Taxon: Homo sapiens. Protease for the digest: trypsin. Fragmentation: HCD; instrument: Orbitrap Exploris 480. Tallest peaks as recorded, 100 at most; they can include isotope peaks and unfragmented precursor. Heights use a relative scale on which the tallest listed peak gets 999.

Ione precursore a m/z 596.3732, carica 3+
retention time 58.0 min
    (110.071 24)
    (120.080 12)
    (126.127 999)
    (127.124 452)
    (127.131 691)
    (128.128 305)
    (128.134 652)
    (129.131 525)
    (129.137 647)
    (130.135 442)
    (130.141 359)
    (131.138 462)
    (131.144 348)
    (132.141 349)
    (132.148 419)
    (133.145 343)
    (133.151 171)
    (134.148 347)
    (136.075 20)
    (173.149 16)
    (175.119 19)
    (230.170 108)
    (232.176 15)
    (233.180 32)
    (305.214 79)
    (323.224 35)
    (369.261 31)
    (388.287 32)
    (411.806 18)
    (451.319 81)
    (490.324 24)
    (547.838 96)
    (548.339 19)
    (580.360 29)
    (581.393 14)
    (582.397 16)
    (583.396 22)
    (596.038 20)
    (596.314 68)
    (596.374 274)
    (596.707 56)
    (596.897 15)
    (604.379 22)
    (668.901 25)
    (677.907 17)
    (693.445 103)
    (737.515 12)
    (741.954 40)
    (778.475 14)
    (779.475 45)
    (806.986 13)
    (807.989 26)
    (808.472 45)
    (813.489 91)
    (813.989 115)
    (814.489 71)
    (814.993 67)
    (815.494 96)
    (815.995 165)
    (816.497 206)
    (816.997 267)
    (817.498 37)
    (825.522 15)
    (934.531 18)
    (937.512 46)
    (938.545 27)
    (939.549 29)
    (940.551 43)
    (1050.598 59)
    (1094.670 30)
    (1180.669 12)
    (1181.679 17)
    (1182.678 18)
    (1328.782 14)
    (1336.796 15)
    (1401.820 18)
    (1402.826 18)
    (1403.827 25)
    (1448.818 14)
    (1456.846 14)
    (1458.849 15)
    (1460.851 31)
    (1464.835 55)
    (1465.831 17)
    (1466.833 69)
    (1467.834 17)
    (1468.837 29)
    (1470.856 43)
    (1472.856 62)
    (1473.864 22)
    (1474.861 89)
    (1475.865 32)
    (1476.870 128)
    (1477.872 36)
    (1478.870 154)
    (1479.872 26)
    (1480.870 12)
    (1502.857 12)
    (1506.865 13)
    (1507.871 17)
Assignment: [TMTpro]-K[TMTpro]IEDLEK[TMTpro] 0.85
Modified residues: a TMTpro tag on the N-terminus, a TMTpro tag on K1 and a TMTpro tag on K7
Formula: C62[13C]21H142N12[15N]6O23
Monoisotopic mass: 1786.1022 Da
Precursor mass error: -2.5 ppm
Explained intensity: 75%
Precursor neutral mass: 1786.098 Da
Annotation: [(126.127, "reporter"), (127.124, "reporter"), (127.131, "reporter"), (128.128, "reporter"), (128.134, "reporter"), (129.131, "reporter"), (129.137, "reporter"), (130.135, "reporter"), (130.141, "reporter"), (131.138, "reporter"), (131.144, "reporter"), (132.141, "reporter"), (132.148, "reporter"), (133.145, "reporter"), (133.151, "reporter"), (134.148, "reporter"), (305.214, "tag ion"), (369.261, "b1^2"), (451.319, "y1"), (490.324, "b3^2"), (547.838, "b4^2"), (548.339, "b4^2 isotope"), (580.360, "y2"), (596.374, "precursor^3"), (596.707, "precursor^3 isotope"), (604.379, "b5^2"), (668.901, "b6^2"), (693.445, "y3"), (737.515, "b1"), (808.472, "y4"), (937.512, "y5"), (1050.598, "y6"), (1094.670, "b4"), (1336.796, "b6")]